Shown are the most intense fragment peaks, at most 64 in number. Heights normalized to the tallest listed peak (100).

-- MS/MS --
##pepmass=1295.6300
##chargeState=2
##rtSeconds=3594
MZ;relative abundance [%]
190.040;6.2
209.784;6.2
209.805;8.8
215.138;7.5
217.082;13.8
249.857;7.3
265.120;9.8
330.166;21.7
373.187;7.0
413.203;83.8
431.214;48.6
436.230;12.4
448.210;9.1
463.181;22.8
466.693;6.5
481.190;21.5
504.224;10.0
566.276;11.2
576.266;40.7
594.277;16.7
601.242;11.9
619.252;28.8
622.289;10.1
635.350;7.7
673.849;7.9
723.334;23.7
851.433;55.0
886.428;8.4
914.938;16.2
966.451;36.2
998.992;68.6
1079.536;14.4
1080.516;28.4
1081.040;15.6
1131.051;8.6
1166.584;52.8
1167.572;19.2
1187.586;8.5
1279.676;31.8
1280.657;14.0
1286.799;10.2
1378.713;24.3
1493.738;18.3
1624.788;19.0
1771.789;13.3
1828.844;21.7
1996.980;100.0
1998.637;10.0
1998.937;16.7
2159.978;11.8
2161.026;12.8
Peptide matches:
* TDITYPAGFMDVISIDKTGENFR, 99%
Mods: none
Theoretical neutral mass: 2589.2421 Da
Precursor mass error: +1.3 ppm
Bond coverage: 17 of 22
Source protein: Small ribosomal subunit protein eS4 (Rps4x, P62702)
Taxon: Mus musculus
Interpreted peaks: 215.138 IT internal, 217.082 b2+, 265.120 TY internal, 330.166 b3+, 373.187 PAGF internal, 413.203 b4-H2O+, 431.214 b4+, 436.230 y3+, 504.224 PAGFM internal, 566.276 a5+, 576.266 b5-H2O+, 594.277 b5+, 619.252 PAGFMD internal, 622.289 y5+, 723.334 y6+, 851.433 y7+, 886.428 y15++, 914.938 y16++, 966.451 b9+, 998.992 y18++, 1079.536 y9+, 1080.516 y19++, 1131.051 y20++, 1166.584 y10+, 1187.586 y21++, 1279.676 y11+, 1378.713 y12+, 1493.738 y13+, 1624.788 b15+, 1996.980 y18+

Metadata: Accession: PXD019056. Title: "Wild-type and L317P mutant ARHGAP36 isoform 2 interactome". The analysed material came from Mus musculus. Recorded for this sample: strain: NIH-3T3; material: fibroblast cells; treatment: retroviral transduction of ARHGAP36-LAP; time: 24 hours after transduction; medium: DMEM with 10% calf serum; extract: LAP tandem affinity purification (anti-GFP and S-protein beads), on-bead digest. Protein digestion was performed with trypsin.